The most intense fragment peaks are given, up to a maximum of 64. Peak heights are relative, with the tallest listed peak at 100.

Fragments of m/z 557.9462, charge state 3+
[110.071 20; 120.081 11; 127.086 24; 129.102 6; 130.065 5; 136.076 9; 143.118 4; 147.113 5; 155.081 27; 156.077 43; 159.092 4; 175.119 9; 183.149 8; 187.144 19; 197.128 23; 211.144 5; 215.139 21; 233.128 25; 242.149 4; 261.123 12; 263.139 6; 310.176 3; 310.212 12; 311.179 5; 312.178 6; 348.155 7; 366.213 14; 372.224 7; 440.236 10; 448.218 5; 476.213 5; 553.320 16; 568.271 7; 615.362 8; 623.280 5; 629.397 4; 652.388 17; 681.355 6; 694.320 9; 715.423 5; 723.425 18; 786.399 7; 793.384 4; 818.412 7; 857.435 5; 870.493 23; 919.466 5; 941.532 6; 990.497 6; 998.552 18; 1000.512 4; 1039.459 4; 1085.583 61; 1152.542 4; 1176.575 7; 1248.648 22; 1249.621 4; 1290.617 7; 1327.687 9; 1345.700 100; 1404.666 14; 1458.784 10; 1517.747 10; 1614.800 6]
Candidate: GPLNNWATHLSDPLH 0.99
Molecular formula: C75H110N22O22 | Intensity explained: 27% | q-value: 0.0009 | Termini: one end was not made by the enzyme | Residues the ladder does not order: S11-D12, P13-L14
Interpreted peaks:
156.077  y1
366.213  y3
568.271  y5
681.355  y6
818.412  y7
919.466  y8
990.497  y9
1176.575  y10
1290.617  y11
1404.666  y12
1517.747  y13
1614.800  y14
155.081  b2
694.320  y12-NH3^2+
127.086  a2
110.071  imm. H
159.092  imm. W

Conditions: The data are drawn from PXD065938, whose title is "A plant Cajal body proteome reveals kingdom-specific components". The sample is from Nicotiana benthamiana. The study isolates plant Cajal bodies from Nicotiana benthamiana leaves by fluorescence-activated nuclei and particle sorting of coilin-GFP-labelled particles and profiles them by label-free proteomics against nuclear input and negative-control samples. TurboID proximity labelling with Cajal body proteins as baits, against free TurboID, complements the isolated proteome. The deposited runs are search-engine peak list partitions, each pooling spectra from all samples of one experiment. Sample conditions: material: leaf nuclear fractions and isolated Cajal bodies; extract: fluorescence-activated sorted nuclei and particles, crosslink reversed; method: label-free, Orbitrap Exploris 480, top20 HCD; pooled peak list. Proteins were digested with trypsin. The software merged each recognised isotope cluster into one peak at charge 1.